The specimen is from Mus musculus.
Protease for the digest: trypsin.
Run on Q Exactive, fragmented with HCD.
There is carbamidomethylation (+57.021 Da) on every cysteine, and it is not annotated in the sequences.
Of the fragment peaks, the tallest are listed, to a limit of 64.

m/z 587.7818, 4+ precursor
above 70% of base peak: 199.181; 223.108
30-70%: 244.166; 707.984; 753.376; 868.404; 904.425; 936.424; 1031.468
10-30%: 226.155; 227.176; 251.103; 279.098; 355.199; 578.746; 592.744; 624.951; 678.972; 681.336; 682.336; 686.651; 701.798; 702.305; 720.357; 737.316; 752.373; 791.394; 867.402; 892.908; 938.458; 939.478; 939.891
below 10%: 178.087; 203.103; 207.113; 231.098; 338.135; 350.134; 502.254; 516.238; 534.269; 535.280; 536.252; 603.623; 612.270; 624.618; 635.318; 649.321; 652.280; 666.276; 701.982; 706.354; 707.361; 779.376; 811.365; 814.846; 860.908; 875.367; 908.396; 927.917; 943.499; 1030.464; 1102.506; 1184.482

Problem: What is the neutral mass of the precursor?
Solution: 2347.098 Da, calculated as (m/z − 1.00728) × 4.

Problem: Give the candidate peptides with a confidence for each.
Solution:
1) LISYSYM(ox)ERGGHFAAFEEPK, 0.99

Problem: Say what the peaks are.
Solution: {"199.181": "a2", "226.155": "y2-18", "227.176": "b2", "244.166": "y2", "338.135": "internal-SYS", "355.199": "y3-18", "502.254": "y4", "624.618": "y16^3+", "624.951": "y16^3+ isotope", "649.321": "y5", "678.972": "y17^3+", "707.984": "y18^3+", "720.357": "y6", "791.394": "y7", "860.908": "y15-64^2+", "892.908": "y15^2+", "904.425": "y16-64^2+", "927.917": "y16-17^2+", "936.424": "y16^2+", "938.458": "y8"}
Another precursor seems to contribute: AAYDAFNSWK (2+, m/z 586.77): y4 534.269, y5 681.336, y6 752.373, y7 867.402, y8 1030.464